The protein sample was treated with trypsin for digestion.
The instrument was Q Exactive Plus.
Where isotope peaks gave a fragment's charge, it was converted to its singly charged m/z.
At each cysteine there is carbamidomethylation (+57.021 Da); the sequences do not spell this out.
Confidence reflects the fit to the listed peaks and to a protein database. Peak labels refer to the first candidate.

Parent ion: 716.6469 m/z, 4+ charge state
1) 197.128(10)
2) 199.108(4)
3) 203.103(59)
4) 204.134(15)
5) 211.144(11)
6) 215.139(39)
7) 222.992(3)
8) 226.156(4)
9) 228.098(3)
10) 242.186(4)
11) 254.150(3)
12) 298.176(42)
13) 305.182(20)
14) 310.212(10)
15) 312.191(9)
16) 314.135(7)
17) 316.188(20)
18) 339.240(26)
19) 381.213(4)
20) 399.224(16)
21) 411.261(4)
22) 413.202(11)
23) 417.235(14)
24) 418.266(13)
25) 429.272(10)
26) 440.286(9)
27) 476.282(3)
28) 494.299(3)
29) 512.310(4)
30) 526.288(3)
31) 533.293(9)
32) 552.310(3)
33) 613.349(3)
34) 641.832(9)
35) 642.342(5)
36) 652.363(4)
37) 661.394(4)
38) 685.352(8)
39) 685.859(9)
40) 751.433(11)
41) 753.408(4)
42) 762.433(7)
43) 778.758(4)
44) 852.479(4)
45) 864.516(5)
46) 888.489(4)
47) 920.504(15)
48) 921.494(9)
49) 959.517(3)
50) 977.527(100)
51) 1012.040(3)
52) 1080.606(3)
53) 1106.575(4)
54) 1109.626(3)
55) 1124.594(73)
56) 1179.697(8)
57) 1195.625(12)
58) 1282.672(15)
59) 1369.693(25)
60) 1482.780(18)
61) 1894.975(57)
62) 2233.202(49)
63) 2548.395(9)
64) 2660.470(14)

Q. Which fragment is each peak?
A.
| m/z | ion |
|---|---|
| 204.134 | y2 |
| 305.182 | y3 |
| 418.266 | y4 |
| 533.293 | y5 |
| 661.394 | y6 |
| 762.433 | y7 |
| 920.504 | y9 |
| 977.527 | y10 |
| 1124.594 | y11 |
| 1195.625 | y12 |
| 1282.672 | y13 |
| 641.832 | y13 2+ |
| 1369.693 | y14 |
| 685.352 | y14 2+ |
| 1482.780 | y15 |
| 1894.975 | y19 |
| 1012.040 | y20 2+ |
| 2233.202 | y22 |
| 778.758 | y23 3+ |
| 2548.395 | y25 |
| 203.103 | b2 |
| 316.188 | b3 |
| 417.235 | b4 |
| 959.517 | y10-H2O |
| 1106.575 | y11-H2O |
| 298.176 | b3-H2O |
| 399.224 | b4-H2O |
| 512.310 | b5-H2O |
| 613.349 | b6-H2O |
| 197.128 | internal-TL-H2O |
| 199.108 | internal-TP |
| 211.144 | internal-PL |
| 215.139 | internal-TL |
| 226.156 | internal-KP |
| 242.186 | internal-LK |
| 312.191 | internal-LTP |
| 314.135 | internal-PTD |
| 339.240 | internal-PLK |
| 413.202 | internal-PTDV |
| 429.272 | internal-TLTL |
| 440.286 | internal-TPLK |
| 526.288 | internal-PTDVL |
| 652.363 | internal-PLKPTD |
| 685.859 | y14 2+ 13C |

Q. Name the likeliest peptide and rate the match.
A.
1) TTLTLTPLKPTDVLSSAFGGTTKDITGK - 0.99

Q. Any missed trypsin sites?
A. missed=1; after K23.